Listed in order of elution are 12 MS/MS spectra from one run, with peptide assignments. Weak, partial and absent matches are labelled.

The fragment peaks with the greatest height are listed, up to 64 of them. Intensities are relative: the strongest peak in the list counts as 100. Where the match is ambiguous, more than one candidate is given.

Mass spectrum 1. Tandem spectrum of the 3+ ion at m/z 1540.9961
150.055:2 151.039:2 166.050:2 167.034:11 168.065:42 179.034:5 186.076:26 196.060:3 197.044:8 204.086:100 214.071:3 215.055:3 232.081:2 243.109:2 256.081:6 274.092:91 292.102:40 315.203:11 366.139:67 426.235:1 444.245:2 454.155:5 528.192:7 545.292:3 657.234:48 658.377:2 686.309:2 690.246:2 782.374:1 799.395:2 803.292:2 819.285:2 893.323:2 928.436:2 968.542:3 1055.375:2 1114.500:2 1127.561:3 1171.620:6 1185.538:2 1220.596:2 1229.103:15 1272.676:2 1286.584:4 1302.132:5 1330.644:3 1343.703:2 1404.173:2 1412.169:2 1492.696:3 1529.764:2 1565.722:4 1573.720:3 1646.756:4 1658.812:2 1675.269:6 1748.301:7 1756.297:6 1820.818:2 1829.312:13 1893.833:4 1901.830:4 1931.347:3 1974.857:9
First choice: ADGTVNQIEGEATPVNLTEPAK plus an N-glycan near 2367 Da; its composition is open
Confidence in the match: 90%
Alternatives: -
Fragment matches: HexNAc-2H2O at 168.065 | HexNAc-H2O at 186.076 | HexNAc at 204.086 | int. NQ at 243.109 | NeuAc-H2O at 274.092 | NeuAc at 292.102 | y3 at 315.203 | HexHexNAc at 366.139 | y4-H2O at 426.235 | y4 at 444.245 | Hex2HexNAc at 528.192 | y5 at 545.292 | HexHexNAcNeuAc at 657.234 | y6 at 658.377 | b7 at 686.309 | b8-NH3 at 782.374 | b8 at 799.395 | b9 at 928.436 | y9 at 968.542 | b11 at 1114.500 | Y0²⁺ at 1127.561 | b12 at 1185.538 | Y1²⁺ at 1229.103 | b13 at 1286.584 | Y2²⁺ at 1330.644 | Y4²⁺ at 1492.696 | Y5²⁺ at 1573.720

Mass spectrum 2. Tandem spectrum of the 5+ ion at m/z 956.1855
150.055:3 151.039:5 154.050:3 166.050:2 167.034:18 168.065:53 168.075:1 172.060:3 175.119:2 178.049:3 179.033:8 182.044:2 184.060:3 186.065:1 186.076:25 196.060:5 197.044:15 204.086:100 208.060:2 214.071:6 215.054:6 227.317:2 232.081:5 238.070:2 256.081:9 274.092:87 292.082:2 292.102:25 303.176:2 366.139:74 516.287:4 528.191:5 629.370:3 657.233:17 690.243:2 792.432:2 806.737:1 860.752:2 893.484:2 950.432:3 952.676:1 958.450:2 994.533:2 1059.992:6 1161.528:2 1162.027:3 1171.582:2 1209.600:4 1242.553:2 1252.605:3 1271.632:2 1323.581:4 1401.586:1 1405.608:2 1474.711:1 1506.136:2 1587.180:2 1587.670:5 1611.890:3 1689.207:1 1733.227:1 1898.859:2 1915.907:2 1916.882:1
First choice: QDQC[Carbamidomethyl]IYN[Glycan:HexNAc5Hex6NeuAc3]TTYLNVQR
Confidence in the match: 90%
Alternatives: -
Fragment matches: HexNAc-2H2O at 168.065 | y1 at 175.119 | HexNAc-H2O at 186.076 | HexNAc at 204.086 | NeuAc-H2O at 274.092 | NeuAc at 292.102 | y2 at 303.176 | HexHexNAc at 366.139 | y4 at 516.287 | Hex2HexNAc at 528.191 | y5 at 629.370 | HexHexNAcNeuAc at 657.233 | y6 at 792.432 | y7 at 893.484 | Y0²⁺ at 958.450 | y8 at 994.533 | Y1²⁺ at 1059.992 | Y2²⁺ at 1161.528 | Y2²⁺ M+1 at 1162.027 | Y3²⁺ at 1242.553 | y10 at 1271.632 | Y4²⁺ at 1323.581 | Y0 at 1915.907

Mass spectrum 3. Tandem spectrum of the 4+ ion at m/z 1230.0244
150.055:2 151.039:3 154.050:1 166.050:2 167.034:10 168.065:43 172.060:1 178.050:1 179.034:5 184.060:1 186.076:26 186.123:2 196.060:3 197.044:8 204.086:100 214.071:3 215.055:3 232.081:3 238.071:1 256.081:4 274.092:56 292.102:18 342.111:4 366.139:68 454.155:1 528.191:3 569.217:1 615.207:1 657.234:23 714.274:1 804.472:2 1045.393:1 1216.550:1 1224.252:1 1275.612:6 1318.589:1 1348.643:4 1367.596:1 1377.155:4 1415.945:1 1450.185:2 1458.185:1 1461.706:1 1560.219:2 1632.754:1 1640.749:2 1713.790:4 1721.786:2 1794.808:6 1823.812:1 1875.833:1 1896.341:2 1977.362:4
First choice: LAGKPTHVNVSVVMAEVDGTC[Carbamidomethyl]Y, glycosylated (about 2570 Da of glycan, composition uncertain)
Confidence in the match: 90%
Alternatives: -
Fragment matches: HexNAc-2H2O at 168.065 | HexNAc-H2O at 186.076 | int. GK at 186.123 | HexNAc at 204.086 | NeuAc-H2O at 274.092 | NeuAc at 292.102 | y2 at 342.111 | HexHexNAc at 366.139 | Hex2HexNAc at 528.191 | y5 at 615.207 | HexHexNAcNeuAc at 657.234 | y6 at 714.274 | b8 at 804.472 | y9 at 1045.393 | Y1²⁺ at 1275.612 | Y2²⁺ at 1377.155 | Y3²⁺ at 1458.185

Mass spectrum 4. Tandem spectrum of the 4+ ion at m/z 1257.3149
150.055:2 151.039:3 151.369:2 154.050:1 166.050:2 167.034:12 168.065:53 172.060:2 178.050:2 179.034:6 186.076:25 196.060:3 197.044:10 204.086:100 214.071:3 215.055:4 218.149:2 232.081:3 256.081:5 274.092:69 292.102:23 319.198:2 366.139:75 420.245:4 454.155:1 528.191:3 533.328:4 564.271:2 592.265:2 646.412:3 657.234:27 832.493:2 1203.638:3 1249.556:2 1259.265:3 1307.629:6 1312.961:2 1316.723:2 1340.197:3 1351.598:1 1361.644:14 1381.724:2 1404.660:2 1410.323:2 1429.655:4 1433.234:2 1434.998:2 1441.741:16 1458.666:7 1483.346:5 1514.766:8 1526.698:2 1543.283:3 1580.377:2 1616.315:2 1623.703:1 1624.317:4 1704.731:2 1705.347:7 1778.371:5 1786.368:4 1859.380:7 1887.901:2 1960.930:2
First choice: MVSHHN[Glycan:HexNAc7Hex3Fuc1NeuAc1]LTTGATLINEQWLLTTAK with an M+2 precursor
Confidence in the match: 90%
Alternatives: -
Fragment matches: HexNAc-2H2O at 168.065 | HexNAc-H2O at 186.076 | HexNAc at 204.086 | y2 at 218.149 | NeuAc-H2O at 274.092 | NeuAc at 292.102 | y3 at 319.198 | HexHexNAc at 366.139 | y4 at 420.245 | Hex2HexNAc at 528.191 | y5 at 533.328 | a5 at 564.271 | b5 at 592.265 | y6 at 646.412 | HexHexNAcNeuAc at 657.234 | y7 at 832.493 | y10 at 1203.638 | y11 at 1316.723 | Y0²⁺ at 1340.197 | Y1²⁺ at 1441.741 | Y1+Fuc²⁺ at 1514.766 | Y2²⁺ at 1543.283 | Y2+Fuc²⁺ at 1616.315 | Y3²⁺ at 1624.317 | Y5²⁺ at 1786.368

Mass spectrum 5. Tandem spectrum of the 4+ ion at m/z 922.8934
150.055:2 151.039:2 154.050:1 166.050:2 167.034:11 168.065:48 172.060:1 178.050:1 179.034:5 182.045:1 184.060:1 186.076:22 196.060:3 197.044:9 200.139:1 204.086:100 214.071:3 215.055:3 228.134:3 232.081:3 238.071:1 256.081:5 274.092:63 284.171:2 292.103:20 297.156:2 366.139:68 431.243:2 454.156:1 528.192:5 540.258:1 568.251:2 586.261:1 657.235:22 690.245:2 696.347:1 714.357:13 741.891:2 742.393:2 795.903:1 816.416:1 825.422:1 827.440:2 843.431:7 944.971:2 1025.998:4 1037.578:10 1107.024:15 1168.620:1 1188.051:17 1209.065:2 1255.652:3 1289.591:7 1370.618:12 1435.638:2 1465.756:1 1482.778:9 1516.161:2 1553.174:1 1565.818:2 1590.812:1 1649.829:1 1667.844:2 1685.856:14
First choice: N[Glycan:HexNAc4Hex5NeuAc2]LSMPLLPADFHK with an M+1 precursor
Confidence in the match: 90%
Alternatives: -
Fragment matches: HexNAc-2H2O at 168.065 | HexNAc-H2O at 186.076 | a2 at 200.139 | HexNAc at 204.086 | b2 at 228.134 | NeuAc-H2O at 274.092 | y2 at 284.171 | NeuAc at 292.103 | b3-H2O at 297.156 | HexHexNAc at 366.139 | y3 at 431.243 | Hex2HexNAc at 528.192 | int. PADFH at 568.251 | HexHexNAcNeuAc at 657.235 | y6-H2O at 696.347 | y6 at 714.357 | Y0²⁺ at 741.891 | Y0²⁺ M+1 at 742.393 | y7 at 827.440 | Y1²⁺ at 843.431 | Y2²⁺ at 944.971 | Y3²⁺ at 1025.998 | y9 at 1037.578 | Y4²⁺ at 1107.024 | y10 at 1168.620 | Y5²⁺ at 1188.051 | y11 at 1255.652 | Y0 at 1482.778 | Y1 at 1685.856

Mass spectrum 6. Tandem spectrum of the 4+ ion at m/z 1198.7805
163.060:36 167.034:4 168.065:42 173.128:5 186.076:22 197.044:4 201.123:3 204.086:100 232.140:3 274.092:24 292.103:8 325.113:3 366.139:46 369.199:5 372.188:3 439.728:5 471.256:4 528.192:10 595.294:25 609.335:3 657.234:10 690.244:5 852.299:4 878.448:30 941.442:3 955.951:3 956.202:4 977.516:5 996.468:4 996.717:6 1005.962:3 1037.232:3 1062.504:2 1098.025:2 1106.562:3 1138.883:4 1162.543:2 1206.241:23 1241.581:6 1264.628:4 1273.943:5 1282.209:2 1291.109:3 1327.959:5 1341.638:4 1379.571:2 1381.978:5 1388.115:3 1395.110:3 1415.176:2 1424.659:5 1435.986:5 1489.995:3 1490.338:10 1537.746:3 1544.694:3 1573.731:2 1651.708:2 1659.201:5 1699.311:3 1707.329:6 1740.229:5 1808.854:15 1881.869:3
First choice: SLGNVNFTVSAEALESQELC[Carbamidomethyl]GTEVPSVPEHGR carrying about 1378 Da of N-glycan of unsettled composition
Confidence in the match: 90%
Alternatives: -
Fragment matches: HexNAc-2H2O at 168.065 | a2 at 173.128 | HexNAc-H2O at 186.076 | b2 at 201.123 | HexNAc at 204.086 | y2 at 232.140 | HexHexNAc at 366.139 | y3 at 369.199 | b4 at 372.188 | y8²⁺ at 439.728 | b5 at 471.256 | Hex2HexNAc at 528.192 | y5 at 595.294 | y8 at 878.448 | y17²⁺ at 941.442 | y9 at 977.516 | y18²⁺ at 1005.962 | y19²⁺ at 1062.504 | y20²⁺ at 1098.025 | y10 at 1106.562 | y21²⁺ at 1162.543 | Y1³⁺ at 1206.241 | y23²⁺ at 1241.581 | y12 at 1264.628 | Y2³⁺ at 1273.943 | y24²⁺ at 1291.109 | Y3³⁺ at 1327.959 | y25²⁺ at 1341.638 | Y4³⁺ at 1381.978 | y26²⁺ at 1415.176 | y13 at 1424.659 | Y5³⁺ at 1435.986 | y14 at 1537.746 | Y0²⁺ at 1707.329 | Y1²⁺ at 1808.854 | y17 at 1881.869

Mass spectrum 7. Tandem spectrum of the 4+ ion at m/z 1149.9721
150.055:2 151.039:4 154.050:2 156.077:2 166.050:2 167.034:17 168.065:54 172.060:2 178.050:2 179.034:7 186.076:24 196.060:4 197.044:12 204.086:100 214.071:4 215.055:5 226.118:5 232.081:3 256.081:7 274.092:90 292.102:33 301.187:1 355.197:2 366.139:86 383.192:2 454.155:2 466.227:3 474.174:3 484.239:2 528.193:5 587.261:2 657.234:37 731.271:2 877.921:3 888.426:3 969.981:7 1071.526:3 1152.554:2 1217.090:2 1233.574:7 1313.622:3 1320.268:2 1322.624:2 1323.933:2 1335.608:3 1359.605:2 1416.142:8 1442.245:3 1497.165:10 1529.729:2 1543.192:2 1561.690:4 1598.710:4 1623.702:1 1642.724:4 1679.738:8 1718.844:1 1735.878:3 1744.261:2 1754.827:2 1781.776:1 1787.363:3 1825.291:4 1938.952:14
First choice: ALPQPQN[Glycan:HexNAc5Hex6NeuAc3]VTSLLGC[Carbamidomethyl]TH
Confidence in the match: 90%
Alternatives: -
Fragment matches: y1 at 156.077 | HexNAc-2H2O at 168.065 | HexNAc-H2O at 186.076 | HexNAc at 204.086 | int. PQ at 226.118 | NeuAc-H2O at 274.092 | NeuAc at 292.102 | HexHexNAc at 366.139 | y4 at 474.174 | Hex2HexNAc at 528.193 | y5 at 587.261 | HexHexNAcNeuAc at 657.234 | y8 at 888.426 | Y1²⁺ at 969.981 | Y2²⁺ at 1071.526 | Y3²⁺ at 1152.554 | Y4²⁺ at 1233.574 | Y0 at 1735.878 | Y1 at 1938.952

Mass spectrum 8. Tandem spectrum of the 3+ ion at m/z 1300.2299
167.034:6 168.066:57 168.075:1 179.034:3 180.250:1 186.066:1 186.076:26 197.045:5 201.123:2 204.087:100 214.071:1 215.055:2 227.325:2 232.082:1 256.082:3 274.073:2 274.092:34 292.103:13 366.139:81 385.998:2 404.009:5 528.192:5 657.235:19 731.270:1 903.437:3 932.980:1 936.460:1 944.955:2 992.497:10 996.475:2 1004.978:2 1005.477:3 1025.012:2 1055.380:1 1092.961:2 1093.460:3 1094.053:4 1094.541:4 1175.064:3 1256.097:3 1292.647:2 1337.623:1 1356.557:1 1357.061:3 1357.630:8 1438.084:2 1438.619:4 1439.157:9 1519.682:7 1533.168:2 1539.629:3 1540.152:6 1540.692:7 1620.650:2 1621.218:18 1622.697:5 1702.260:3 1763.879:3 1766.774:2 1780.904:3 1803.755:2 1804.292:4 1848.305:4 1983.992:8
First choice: no confident match

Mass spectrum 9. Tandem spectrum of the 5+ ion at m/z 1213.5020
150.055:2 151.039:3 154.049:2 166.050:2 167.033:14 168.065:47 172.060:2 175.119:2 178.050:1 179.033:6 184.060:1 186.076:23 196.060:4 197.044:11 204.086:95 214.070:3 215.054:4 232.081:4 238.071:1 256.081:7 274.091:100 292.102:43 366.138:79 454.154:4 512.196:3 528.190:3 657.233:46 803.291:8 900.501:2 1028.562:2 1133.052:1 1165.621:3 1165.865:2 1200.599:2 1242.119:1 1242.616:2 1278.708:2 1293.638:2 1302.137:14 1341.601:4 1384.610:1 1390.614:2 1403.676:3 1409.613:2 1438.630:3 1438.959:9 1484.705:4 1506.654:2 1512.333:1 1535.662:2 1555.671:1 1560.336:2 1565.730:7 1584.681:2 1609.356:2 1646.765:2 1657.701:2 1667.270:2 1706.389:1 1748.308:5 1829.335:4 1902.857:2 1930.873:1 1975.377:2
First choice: FN[Glycan:HexNAc6Hex7Fuc1NeuAc4]LTETSEAEIHQSFQHLLR
Confidence in the match: 90%
Alternatives: -
Fragment matches: HexNAc-2H2O at 168.065 | y1 at 175.119 | HexNAc-H2O at 186.076 | HexNAc at 204.086 | NeuAc-H2O at 274.091 | NeuAc at 292.102 | HexHexNAc at 366.138 | HexHexNAcFuc at 512.196 | Hex2HexNAc at 528.190 | HexHexNAcNeuAc at 657.233 | y7 at 900.501 | y8 at 1028.562 | y9 at 1165.621 | Y0²⁺ at 1200.599 | y10 at 1278.708 | Y1²⁺ at 1302.137 | Y2²⁺ at 1403.676 | Y3²⁺ at 1484.705 | Y4²⁺ at 1565.730 | Y5²⁺ at 1646.765

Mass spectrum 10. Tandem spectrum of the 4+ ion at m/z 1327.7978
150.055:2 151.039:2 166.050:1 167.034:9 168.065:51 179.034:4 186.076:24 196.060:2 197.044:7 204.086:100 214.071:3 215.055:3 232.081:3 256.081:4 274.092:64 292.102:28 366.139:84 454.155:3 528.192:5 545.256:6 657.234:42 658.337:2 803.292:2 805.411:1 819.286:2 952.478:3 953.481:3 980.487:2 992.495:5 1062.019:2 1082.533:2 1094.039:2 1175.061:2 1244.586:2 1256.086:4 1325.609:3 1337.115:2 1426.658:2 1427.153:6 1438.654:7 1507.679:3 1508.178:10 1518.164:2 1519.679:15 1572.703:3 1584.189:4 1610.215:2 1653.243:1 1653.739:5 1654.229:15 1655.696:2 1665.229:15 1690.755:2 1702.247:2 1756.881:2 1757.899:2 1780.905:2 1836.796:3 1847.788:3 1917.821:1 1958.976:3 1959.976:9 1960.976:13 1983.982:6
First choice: no reliable match

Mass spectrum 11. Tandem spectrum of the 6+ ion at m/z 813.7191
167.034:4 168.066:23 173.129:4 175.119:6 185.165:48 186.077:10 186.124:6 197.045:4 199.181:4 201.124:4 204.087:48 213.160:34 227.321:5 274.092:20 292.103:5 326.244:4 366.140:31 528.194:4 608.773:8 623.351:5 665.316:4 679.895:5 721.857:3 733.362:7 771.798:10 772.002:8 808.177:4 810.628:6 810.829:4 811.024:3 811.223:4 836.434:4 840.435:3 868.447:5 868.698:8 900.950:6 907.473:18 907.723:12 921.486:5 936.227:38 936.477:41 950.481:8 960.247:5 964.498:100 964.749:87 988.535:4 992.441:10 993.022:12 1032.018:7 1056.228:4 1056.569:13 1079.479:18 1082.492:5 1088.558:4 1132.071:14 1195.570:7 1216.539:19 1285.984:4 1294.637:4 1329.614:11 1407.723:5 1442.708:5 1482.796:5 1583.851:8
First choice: unknown

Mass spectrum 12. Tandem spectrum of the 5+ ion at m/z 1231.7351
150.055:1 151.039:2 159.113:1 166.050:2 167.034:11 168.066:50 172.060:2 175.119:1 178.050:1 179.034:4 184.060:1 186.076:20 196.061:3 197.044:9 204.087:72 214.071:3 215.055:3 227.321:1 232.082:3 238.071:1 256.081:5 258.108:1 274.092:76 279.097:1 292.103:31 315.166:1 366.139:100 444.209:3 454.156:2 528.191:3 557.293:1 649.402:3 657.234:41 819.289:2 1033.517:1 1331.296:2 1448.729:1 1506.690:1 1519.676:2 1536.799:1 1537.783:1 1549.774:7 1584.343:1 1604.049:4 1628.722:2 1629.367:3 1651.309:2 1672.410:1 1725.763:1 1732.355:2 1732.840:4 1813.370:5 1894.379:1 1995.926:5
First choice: SVQEIQATFFYFTPNKTEDTIFLR, glycosylated (about 3259 Da of glycan, composition uncertain)
Confidence in the match: 90%
Alternatives: -
Fragment matches: a2 at 159.113 | HexNAc-2H2O at 168.066 | y1 at 175.119 | HexNAc-H2O at 186.076 | HexNAc at 204.087 | int. QE at 258.108 | NeuAc-H2O at 274.092 | NeuAc at 292.103 | b3 at 315.166 | HexHexNAc at 366.139 | b4 at 444.209 | Hex2HexNAc at 528.191 | b5 at 557.293 | y5 at 649.402 | HexHexNAcNeuAc at 657.234 | Y1³⁺ at 1033.517 | Y1²⁺ at 1549.774 | Y2²⁺ at 1651.309 | Y4²⁺ at 1813.370 | Y5²⁺ at 1894.379

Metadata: Conditions of this sample: material: plasma. Peptides were generated by digestion with trypsin. Precursor fragmentation: HCD.